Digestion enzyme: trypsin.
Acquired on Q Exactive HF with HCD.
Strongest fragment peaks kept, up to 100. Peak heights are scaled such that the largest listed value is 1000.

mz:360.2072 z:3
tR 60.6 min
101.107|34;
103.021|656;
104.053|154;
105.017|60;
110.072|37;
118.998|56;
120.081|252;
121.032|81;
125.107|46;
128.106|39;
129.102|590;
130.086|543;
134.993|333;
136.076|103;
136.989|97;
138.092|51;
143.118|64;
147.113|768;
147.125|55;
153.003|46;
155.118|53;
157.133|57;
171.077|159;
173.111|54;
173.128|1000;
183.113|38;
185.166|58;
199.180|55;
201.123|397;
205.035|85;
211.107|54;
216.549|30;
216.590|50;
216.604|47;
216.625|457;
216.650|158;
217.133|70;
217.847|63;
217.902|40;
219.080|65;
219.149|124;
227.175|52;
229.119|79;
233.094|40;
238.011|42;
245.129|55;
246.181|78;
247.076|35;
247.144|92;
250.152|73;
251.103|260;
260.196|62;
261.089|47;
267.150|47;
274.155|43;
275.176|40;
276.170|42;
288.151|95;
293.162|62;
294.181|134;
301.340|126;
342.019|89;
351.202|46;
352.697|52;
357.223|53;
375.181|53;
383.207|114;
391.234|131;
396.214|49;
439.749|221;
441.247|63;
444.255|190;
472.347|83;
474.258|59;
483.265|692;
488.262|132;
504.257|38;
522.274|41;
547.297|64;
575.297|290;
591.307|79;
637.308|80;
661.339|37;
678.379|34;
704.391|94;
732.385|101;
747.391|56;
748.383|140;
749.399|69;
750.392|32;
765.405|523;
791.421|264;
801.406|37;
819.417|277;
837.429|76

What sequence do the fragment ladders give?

The neutral mass is 1077.600 Da for the 3+ precursor at m/z 360.2072.

y series, reading in from the C-terminus, initial value water plus a proton (19.018):
y1 147.113: +128.095 = K
y2 294.181: +147.068 = F
y3 391.234: +97.053 = P
y4 522.274: +131.040 = M
y5 678.379: +156.105 = R
y6 765.405: +87.026 = S
End of the y ladder to MH+: 313.20 = a gap that this step does not resolve

These steps get as far as [gap 313.20]SRMPFK, leaving the gaps open.

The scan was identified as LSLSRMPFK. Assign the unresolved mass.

313.20: LSL, 313.200 by calculation
The peptide's calculated mass is 1077.600 Da.

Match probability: 99%
Explained peaks: 147.113 [y1] | 294.181 [y2] | 391.234 [y3] | 522.274 [y4] | 678.379 [y5] | 765.405 [y6] | 383.207 [y6++] | 439.749 [y7++] | 483.265 [y8++] | 201.123 [b2] | 129.102 [y1-H2O] | 130.086 [y1-NH3] | 276.170 [y2-H2O] | 747.391 [y6-H2O] | 748.383 [y6-NH3] | 474.258 [y8-H2O++] | 183.113 [b2-H2O] | 173.128 [a2] | 217.133 [int PF-CO] | 245.129 [int PF] | 288.151 [int RM] | 357.223 [int LSR] | 375.181 [int SRM] | 444.255 [int SLSR] | 488.262 [int LSRM] | 101.107 [K immonium] | 104.053 [M immonium] | 120.081 [F immonium]